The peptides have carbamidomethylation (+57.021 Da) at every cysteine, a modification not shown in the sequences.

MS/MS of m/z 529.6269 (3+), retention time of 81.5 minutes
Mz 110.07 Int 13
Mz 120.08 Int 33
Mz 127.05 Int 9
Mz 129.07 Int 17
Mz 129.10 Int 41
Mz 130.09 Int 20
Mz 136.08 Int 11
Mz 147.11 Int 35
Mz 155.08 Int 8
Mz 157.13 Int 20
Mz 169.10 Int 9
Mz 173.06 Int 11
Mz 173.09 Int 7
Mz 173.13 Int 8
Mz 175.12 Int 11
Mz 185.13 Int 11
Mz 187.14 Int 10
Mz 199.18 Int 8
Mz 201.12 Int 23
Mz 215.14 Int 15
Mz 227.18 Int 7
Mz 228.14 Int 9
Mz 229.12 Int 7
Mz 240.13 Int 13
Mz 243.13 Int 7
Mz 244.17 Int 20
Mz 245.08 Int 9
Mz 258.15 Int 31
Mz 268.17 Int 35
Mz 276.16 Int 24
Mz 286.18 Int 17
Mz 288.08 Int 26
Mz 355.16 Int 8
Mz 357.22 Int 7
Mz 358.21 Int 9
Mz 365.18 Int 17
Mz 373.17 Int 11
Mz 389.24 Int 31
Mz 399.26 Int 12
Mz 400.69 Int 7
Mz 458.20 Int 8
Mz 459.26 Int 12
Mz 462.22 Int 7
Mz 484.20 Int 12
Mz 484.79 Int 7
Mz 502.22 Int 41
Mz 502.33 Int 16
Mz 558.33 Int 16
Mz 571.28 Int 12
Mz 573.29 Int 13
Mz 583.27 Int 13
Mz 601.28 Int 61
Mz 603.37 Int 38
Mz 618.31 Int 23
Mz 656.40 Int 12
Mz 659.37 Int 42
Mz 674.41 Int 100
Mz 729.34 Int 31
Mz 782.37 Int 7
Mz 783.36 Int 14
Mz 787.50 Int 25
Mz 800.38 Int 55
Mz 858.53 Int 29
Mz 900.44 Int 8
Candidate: KEDEVQAIATLIEK [0.99]
Modifications: none | Formula: C69H119N17O25 | Monoisotopic mass: 1585.8563 Da | Intensity explained: 75% | Cleavages seen: 12 of 13 | From protein: Coiled-coil domain-containing protein 43 (CCDC43, Q96MW1) | Position in protein: 96-109
Explained peaks:
- y6, 674.41
- b5, 601.28
- b7, 800.38
- y1-H2O, 129.10
- b4, 502.22
- y5, 603.37
- internal-IAT-H2O, 268.17
- y1, 147.11
- b2, 258.15
- y3, 389.24
- b6, 729.34
- y8, 858.53
- y7, 787.50
- y2, 276.16
- internal-EV-CO, 201.12
- internal-AI-CO, 157.13
- y1-NH3, 130.09
- internal-IAT, 286.18
- b6 2+, 365.18
- y4, 502.33
- internal-TL, 215.14
- b7-NH3, 783.36
- b2-H2O, 240.13
- a5, 573.29
- b5-H2O, 583.27
- internal-IATL, 399.26
- y6-H2O, 656.40
- b4-H2O, 484.20
- b3, 373.17
- internal-AI, 185.13
- internal-TL-CO, 187.14
- internal-ED, 245.08
- internal-VQ, 228.14
- b3-H2O, 355.16
- internal-LI-CO, 199.18
- internal-AT-H2O, 155.08
- internal-AIAT, 357.22
- internal-IE, 243.13
- internal-AT, 173.09
- b7-H2O, 782.37
- internal-EV, 229.12
- b7 2+, 400.69
- y9-H2O 2+, 484.79
- internal-LI, 227.18

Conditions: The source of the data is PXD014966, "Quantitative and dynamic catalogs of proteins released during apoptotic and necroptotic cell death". The sample under study is from Homo sapiens. Conditions of this sample: time: 7 h; method: label-free. Cleaved with trypsin. Precursor fragmentation: HCD.